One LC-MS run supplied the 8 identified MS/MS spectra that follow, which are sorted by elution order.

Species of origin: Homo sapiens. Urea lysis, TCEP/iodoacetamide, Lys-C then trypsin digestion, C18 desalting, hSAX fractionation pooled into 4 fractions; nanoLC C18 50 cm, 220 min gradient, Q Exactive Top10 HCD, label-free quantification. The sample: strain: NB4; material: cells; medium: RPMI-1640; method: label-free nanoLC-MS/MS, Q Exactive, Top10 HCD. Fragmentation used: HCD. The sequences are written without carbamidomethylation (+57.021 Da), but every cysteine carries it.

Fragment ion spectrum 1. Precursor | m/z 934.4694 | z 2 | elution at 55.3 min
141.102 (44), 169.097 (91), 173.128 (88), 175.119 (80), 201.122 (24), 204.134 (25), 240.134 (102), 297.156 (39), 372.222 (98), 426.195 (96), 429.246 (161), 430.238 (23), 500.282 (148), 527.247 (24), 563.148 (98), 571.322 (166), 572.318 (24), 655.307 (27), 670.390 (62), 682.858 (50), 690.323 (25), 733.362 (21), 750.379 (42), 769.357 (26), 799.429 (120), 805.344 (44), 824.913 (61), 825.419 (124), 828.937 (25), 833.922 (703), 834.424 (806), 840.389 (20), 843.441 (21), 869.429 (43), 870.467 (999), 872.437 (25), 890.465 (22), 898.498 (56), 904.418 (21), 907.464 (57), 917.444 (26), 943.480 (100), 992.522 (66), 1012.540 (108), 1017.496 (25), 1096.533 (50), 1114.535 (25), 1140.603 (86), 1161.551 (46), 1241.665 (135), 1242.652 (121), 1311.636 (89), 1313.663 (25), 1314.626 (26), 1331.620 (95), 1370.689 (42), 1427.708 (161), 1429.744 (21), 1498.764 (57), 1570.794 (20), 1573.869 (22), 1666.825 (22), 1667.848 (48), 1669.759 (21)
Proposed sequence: SIPAAGETQNVEVAAGPAGK as its M+1 isotope (90%)
Modified residues: none; Monoisotopic mass: 1865.9483 Da; Cleavages seen: 16 of 19; Neutral mass: 1866.924 Da (M+1 peak); Order not fixed by the main ion series: P3-A4, P17-A18, G19-K20
Peak identities: internal PA-CO (141.10) | internal PA (169.10) | a2+ (173.13) | b2+ (201.12) | y2+ (204.13) | internal PAA (240.13) | internal PAAG (297.16) | y4+ (372.22) | internal PAAGE (426.20) | y5+ (429.25) | y6+ (500.28) | internal PAAGET (527.25) | y7+ (571.32) | y8+ (670.39) | y9+ (799.43) | y18-H2O++ (824.91) | y18-NH3++ (825.42) | y18++ (833.92) | y18++ isotope (834.42) | y19++ (890.47) | y10+ (898.50) | y11+ (1012.54) | y12+ (1140.60) | y13+ (1241.67) | y14+ (1370.69) | y15+ (1427.71) | y16+ (1498.76) | y18+ (1666.83)

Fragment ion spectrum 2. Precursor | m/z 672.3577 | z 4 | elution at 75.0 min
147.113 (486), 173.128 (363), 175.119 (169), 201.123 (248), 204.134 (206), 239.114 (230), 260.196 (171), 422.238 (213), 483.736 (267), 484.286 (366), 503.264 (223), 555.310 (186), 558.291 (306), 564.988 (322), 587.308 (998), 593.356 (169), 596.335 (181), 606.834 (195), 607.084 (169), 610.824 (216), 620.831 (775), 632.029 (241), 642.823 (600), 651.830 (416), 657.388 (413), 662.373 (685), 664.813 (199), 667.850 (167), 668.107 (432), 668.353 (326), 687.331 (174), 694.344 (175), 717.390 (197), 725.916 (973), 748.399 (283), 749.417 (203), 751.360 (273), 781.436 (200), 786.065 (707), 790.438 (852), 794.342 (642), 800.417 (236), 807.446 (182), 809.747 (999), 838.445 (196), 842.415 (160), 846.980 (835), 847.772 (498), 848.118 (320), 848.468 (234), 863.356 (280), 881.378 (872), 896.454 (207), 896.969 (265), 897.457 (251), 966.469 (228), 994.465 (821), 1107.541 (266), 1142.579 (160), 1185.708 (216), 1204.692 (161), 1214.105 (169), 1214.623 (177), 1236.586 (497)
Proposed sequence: FDRYPDSILEHQIQVRPFNALK (90%)
Modified residues: none; Monoisotopic mass: 2685.4027 Da; Cleavages seen: 11 of 21; Neutral mass: 2685.402 Da; Order not fixed by the main ion series: F1-D2, R3-D6, I13-N19
Peak identities: y1+ (147.11) | internal SI-CO (173.13) | internal SI (201.12) | y2+ (260.20) | y12+++ (484.29) | y14+++ (564.99) | y10++ (593.36) | y20++++ (606.83) | y20++++ isotope (607.08) | y11++ (657.39) | prec-H2O++++ (667.85) | prec-NH3++++ (668.11) | prec-NH3++++ isotope (668.35) | b11++ (687.33) | y12++ (725.92) | b12++ (751.36) | y13-H2O++ (781.44) | b19+++ (786.07) | y13++ (790.44) | b6+ (794.34) | b20+++ (809.75) | y14++ (846.98) | b7-H2O+ (863.36) | b7+ (881.38) | a8+ (966.47) | b8+ (994.47) | b9+ (1107.54) | y10+ (1185.71) | b20++ (1214.11) | b10+ (1236.59)

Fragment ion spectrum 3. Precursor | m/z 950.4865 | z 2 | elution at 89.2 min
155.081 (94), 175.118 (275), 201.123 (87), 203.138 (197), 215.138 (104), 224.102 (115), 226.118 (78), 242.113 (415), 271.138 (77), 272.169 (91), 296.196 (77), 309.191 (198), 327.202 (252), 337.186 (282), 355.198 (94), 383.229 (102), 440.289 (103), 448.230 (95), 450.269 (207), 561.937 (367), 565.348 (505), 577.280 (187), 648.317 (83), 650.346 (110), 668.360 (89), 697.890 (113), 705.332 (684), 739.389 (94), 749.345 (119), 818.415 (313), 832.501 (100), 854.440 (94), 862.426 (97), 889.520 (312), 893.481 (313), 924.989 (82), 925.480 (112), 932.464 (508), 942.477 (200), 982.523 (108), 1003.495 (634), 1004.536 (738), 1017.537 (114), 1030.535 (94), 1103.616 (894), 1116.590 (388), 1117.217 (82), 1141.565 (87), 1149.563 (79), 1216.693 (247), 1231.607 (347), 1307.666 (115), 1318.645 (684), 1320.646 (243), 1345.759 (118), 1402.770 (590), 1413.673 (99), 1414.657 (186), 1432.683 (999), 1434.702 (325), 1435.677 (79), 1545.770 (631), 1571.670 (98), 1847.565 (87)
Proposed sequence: GPSILNSDLANLGAECLR (99%)
Modified residues: only the fixed ones; Monoisotopic mass: 1898.9520 Da; Cleavages seen: 15 of 17; Neutral mass: 1898.958 Da; Order not fixed by the main ion series: G1-P2, C16-L17
Peak identities: b2+ (155.08) | y1+ (175.12) | internal SI (201.12) | b3-H2O+ (224.10) | b3+ (242.11) | a4+ (327.20) | b4-H2O+ (337.19) | b4+ (355.20) | y3+ (448.23) | b5-H2O+ (450.27) | y4+ (577.28) | y5+ (648.32) | y6+ (705.33) | y7+ (818.42) | y8+ (932.46) | y9+ (1003.50) | y10+ (1116.59) | y11+ (1231.61) | y12+ (1318.65) | y13-H2O+ (1414.66) | y13+ (1432.68) | b15-H2O+ (1434.70) | y14+ (1545.77)

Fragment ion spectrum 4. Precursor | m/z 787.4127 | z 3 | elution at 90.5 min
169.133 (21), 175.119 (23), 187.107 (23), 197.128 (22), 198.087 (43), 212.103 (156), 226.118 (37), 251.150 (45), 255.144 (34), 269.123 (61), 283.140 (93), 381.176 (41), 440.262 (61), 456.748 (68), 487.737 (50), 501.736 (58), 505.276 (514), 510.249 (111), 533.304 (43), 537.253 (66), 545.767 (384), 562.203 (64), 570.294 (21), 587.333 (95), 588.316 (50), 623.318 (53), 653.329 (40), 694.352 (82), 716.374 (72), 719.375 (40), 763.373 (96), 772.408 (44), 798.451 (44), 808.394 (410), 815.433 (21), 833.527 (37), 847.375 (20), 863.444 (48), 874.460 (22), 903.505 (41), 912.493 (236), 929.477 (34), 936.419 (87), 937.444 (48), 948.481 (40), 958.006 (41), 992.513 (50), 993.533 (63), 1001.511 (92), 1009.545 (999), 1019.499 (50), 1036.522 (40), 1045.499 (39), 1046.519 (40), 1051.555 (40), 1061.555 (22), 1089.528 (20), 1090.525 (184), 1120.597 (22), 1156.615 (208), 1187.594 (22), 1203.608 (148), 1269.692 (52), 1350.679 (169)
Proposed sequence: HLSGIDANPNALFPPVEFPAPR as its M+1 isotope (90%)
Modified residues: none; Monoisotopic mass: 2358.2121 Da; Cleavages seen: 14 of 21; Neutral mass: 2359.216 Da (M+1 peak); Order not fixed by the main ion series: H1-L2, S3-D6, P9-N10, P19-P21
Peak identities: internal PV-CO (169.13) | y1+ (175.12) | internal PV (197.13) | internal NP (212.10) | b2+ (251.15) | y2-NH3+ (255.14) | internal ANP (283.14) | y4+ (440.26) | y8++ (456.75) | b10-NH3++ (501.74) | y9++ (505.28) | b10++ (510.25) | b11-NH3++ (537.25) | b11++ (545.77) | internal PPVEF (570.29) | y5+ (587.33) | b6+ (623.32) | b7+ (694.35) | y6+ (716.37) | y13-NH3++ (719.38) | b8+ (808.39) | y7+ (815.43) | y8+ (912.49) | y9-NH3+ (992.51) | y9+ (1009.55) | y20-NH3++ (1046.52) | b11+ (1090.53) | y10+ (1156.62) | b12+ (1203.61) | y11+ (1269.69) | b13+ (1350.68)

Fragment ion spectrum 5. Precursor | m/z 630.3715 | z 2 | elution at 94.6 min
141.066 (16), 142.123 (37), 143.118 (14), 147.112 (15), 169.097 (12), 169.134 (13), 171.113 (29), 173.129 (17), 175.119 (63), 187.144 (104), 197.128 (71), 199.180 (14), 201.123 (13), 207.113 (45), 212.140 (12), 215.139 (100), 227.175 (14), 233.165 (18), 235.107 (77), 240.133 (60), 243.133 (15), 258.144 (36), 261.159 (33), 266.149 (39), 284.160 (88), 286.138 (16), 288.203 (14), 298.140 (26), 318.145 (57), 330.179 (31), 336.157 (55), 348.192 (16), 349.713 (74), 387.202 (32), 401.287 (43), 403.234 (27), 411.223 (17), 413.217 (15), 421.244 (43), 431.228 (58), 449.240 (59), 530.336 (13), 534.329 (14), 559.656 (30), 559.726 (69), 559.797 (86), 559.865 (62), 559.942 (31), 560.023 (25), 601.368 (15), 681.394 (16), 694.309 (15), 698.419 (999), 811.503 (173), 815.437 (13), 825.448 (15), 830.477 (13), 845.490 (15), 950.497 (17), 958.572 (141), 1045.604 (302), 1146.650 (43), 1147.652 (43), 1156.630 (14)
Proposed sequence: LTSFLPAQ(deam)LLR (99%)
Modified residues: deamidation on Q8; Monoisotopic mass: 1258.7285 Da; Cleavages seen: 9 of 10; Neutral mass: 1258.728 Da; Order not fixed by the main ion series: A7-Q8
Peak identities: internal PA (169.10) | y1+ (175.12) | a2+ (187.14) | b2-H2O+ (197.13) | internal LL-CO (199.18) | internal SF-CO (207.11) | b2+ (215.14) | internal LL (227.18) | internal FL-CO (233.17) | internal SF (235.11) | internal Q(deam)L (243.13) | internal FL (261.16) | b3-H2O+ (284.16) | y2+ (288.20) | internal PAQ(deam) (298.14) | internal TSF-H2O (318.15) | internal SFL-H2O (330.18) | internal TSF (336.16) | internal SFL (348.19) | y6++ (349.71) | y3+ (401.29) | internal LPAQ(deam) (411.22) | a4+ (421.24) | b4-H2O+ (431.23) | b4+ (449.24) | y5+ (601.37) | y6-NH3+ (681.39) | y6+ (698.42) | y7+ (811.50) | y8+ (958.57) | y9+ (1045.60) | y10+ (1146.65) | y10+ isotope (1147.65)

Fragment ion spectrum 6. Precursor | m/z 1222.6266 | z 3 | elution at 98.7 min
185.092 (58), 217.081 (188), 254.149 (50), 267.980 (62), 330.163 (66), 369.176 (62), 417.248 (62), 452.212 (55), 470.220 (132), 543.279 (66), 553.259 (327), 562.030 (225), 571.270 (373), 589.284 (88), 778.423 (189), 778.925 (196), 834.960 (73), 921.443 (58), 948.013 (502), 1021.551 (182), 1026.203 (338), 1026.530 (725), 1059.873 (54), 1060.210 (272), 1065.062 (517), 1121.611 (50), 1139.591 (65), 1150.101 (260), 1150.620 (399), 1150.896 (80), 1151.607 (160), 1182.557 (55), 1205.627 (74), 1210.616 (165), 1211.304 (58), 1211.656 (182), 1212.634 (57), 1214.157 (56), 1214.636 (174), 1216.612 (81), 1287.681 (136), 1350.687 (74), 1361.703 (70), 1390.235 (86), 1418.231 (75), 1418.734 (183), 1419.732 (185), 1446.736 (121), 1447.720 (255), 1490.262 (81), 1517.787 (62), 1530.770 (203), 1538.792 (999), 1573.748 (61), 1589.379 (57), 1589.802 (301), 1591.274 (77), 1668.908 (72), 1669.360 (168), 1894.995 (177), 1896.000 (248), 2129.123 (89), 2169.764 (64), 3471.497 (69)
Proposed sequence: SELGTTPSGGGFFQGISFPEISTRPPLGSTELQAAK as its M+1 isotope (90%)
Modified residues: none; Monoisotopic mass: 3663.8421 Da; Cleavages seen: 17 of 35; Neutral mass: 3664.858 Da (M+1 peak); Order not fixed by the main ion series: S1-E2, G4-T6, G10-F12, P19-E20, S22-R24, P25-L32, Q33-K36
Peak identities: internal PS (185.09) | b2+ (217.08) | b3+ (330.16) | b4-H2O+ (369.18) | y4+ (417.25) | b5-H2O+ (470.22) | b6-H2O+ (571.27) | b6+ (589.28) | y15++ (778.42) | y15++ isotope (778.93) | y16++ (834.96) | y18++ (948.01) | y19++ (1021.55) | y20++ (1065.06) | y21++ (1121.61) | y22++ (1150.10) | y23-NH3++ (1205.63) | y12+ (1211.66) | y23++ (1214.16) | prec-NH3+++ (1216.61) | y24++ (1287.68) | y27++ (1418.23) | y27++ isotope (1418.73) | y28++ (1446.74) | y29++ (1490.26) | y30++ (1538.79) | y16+ (1668.91) | y18+ (1895.00) | y18+ isotope (1896.00) | y20+ (2129.12)

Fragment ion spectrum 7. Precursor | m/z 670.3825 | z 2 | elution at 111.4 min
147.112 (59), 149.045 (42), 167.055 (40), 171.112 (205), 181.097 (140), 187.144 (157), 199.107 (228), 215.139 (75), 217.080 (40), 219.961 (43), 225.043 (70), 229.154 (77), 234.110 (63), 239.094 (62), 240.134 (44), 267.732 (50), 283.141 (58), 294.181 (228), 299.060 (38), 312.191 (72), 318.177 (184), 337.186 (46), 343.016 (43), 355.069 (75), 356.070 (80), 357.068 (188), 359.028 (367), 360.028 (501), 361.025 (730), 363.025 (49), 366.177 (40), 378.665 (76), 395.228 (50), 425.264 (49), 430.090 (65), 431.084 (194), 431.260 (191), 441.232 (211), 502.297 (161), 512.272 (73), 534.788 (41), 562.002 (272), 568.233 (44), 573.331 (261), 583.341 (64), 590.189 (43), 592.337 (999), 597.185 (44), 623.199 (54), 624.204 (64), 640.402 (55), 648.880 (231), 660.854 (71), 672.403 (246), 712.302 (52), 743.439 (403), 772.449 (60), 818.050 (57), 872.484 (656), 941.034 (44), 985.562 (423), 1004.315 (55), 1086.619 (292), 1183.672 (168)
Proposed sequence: (carb)-LPTLEAVAALGNK (99%)
Modified residues: carbamylation on the N-terminus; Monoisotopic mass: 1338.7507 Da; Cleavages seen: 11 of 12; Neutral mass: 1338.750 Da; Order not fixed by the main ion series: G11-N12
Peak identities: y1+ (147.11) | internal AV (171.11) | internal PT-H2O (181.10) | internal TL-CO (187.14) | internal PT (199.11) | internal TL (215.14) | internal PTL-H2O (294.18) | internal PTL (312.19) | y3+ (318.18) | b3-H2O+ (337.19) | y4+ (431.26) | internal PTLE (441.23) | y5+ (502.30) | internal PTLEA (512.27) | y6+ (573.33) | y12++ (592.34) | y7+ (672.40) | y8+ (743.44) | y9+ (872.48) | y10+ (985.56) | y11+ (1086.62) | y12+ (1183.67)

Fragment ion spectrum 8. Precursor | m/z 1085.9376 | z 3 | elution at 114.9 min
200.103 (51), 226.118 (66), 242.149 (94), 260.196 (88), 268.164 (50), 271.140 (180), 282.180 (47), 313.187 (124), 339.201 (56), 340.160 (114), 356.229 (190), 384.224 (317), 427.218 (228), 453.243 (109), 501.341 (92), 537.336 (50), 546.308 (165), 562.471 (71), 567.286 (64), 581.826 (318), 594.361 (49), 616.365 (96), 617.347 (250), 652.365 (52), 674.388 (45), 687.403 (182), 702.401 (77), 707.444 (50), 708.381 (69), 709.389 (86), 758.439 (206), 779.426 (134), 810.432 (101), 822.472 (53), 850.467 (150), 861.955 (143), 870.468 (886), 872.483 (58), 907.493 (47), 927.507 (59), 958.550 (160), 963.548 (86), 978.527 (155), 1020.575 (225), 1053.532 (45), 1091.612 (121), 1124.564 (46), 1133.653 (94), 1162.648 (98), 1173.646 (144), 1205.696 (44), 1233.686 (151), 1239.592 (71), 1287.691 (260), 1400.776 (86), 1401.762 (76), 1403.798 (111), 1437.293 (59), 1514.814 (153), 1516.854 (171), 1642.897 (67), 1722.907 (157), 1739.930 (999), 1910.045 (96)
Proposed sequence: AALGAPTLDPALAALGLPGANLNSQSLAADQLLK (98%)
Modified residues: none; Monoisotopic mass: 3254.7874 Da; Cleavages seen: 21 of 33; Neutral mass: 3254.791 Da; Order not fixed by the main ion series: A1-G4, P6-D9, P18-A20, S24-Q25, S26-L27, Q31-L32, L33-K34
Peak identities: internal GAP (226.12) | internal QL (242.15) | y2+ (260.20) | internal GLP (268.16) | internal PAL (282.18) | b4+ (313.19) | internal LGAP (339.20) | internal PGAN (340.16) | a5+ (356.23) | b5+ (384.22) | internal PTLD (427.22) | internal PGANL (453.24) | y4+ (501.34) | internal PALAAL (537.34) | internal PGANLN (567.29) | y5+ (616.37) | y6+ (687.40) | y7+ (758.44) | b9+ (810.43) | y17-NH3++ (861.96) | y17++ (870.47) | b10+ (907.49) | y9+ (958.55) | b11+ (978.53) | b12+ (1091.61) | b13+ (1162.65) | y11+ (1173.65) | a14+ (1205.70) | b14+ (1233.69) | y12+ (1287.69) | y13+ (1400.78) | b16+ (1403.80) | y14+ (1514.81) | y17-NH3+ (1722.91) | y17+ (1739.93) | y19+ (1910.05)